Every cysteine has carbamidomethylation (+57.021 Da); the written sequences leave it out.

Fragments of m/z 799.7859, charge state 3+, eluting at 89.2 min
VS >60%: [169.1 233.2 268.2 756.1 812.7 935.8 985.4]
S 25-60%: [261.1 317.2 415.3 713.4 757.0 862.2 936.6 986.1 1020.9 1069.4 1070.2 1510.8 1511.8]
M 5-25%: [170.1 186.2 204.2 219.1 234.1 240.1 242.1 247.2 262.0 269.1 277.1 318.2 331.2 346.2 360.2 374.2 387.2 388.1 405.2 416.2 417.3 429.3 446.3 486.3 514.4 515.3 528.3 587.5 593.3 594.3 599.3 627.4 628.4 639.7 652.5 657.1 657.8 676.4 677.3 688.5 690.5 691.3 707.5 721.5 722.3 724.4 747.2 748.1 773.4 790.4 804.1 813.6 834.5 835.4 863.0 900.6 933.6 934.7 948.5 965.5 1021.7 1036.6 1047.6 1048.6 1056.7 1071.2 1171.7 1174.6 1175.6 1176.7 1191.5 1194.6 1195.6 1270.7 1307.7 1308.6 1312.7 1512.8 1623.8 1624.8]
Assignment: LFPAVFVLPTHQNVIQFELGK
Estimated probability: 99%
Other contenders: nothing close
Mods: none; Chemical formula: C116H177N27O28; Precursor mass error: +4.3 ppm; Matched intensity: 49%; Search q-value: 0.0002; Source protein: Ryanodine receptor 1 (RYR1, P21817)
Peak labels:
  186.2 y2-H2O
  204.2 y2
  233.2 a2
  261.1 b2
  317.2 y3
  446.3 y4
  528.3 b5
  593.3 y5
  657.1 y11 2+
  707.5 y12 2+
  713.4 y19 3+
  721.5 y6
  722.3 y6 13C
  756.1 y13 2+
  812.7 y14 2+
  834.5 y7
  835.4 y7 13C
  862.2 y15 2+
  933.6 y8
  935.8 y16 2+
  985.4 y17 2+
  1020.9 y18 2+
  1047.6 y9
  1048.6 y9 13C
  1069.4 y19 2+
  1175.6 y10
  1176.7 y10 13C
  1312.7 y11
  1510.8 y13
  1511.8 y13 13C
  1623.8 y14
  1624.8 y14 13C

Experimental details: The specimen is from Homo sapiens. Sample conditions: material: skeletal muscle biopsy; clinical group: healthy (no neuromuscular disorder); extract: whole tissue protein lysate, tryptic digest. The proteins underwent trypsin digestion. Instrument: Orbitrap Fusion Lumos, HCD. Fragment tolerance: 0.5 m/z.